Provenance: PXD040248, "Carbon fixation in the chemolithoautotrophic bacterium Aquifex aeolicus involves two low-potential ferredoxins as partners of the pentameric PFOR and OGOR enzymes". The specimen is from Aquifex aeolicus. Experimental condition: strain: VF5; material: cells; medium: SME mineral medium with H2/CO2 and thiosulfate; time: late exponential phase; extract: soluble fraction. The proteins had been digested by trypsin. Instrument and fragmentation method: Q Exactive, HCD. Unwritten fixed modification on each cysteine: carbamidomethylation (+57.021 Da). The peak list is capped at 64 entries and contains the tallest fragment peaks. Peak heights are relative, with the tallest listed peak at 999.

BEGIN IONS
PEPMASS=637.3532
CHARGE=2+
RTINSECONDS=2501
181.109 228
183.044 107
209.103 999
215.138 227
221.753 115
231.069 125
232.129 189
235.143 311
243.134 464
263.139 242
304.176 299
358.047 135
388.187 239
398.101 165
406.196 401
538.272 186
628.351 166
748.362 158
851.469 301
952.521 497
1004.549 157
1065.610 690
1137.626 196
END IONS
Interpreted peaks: y_4 at 538.27, y_7 at 851.47, y_8 at 952.52, y_9 at 1065.61, b_2 at 209.10, b_3-18 at 304.18, a_2 at 181.11, precursor-18(2+) at 628.35, internal-IT at 215.14
Hits:
1. HAITTIVPHER (confidence 0.90)
Monoisotopic mass: 1272.6939 Da
Matched intensity: 54%
Bonds covered: 4 of 10
Taxon: Aquifex aeolicus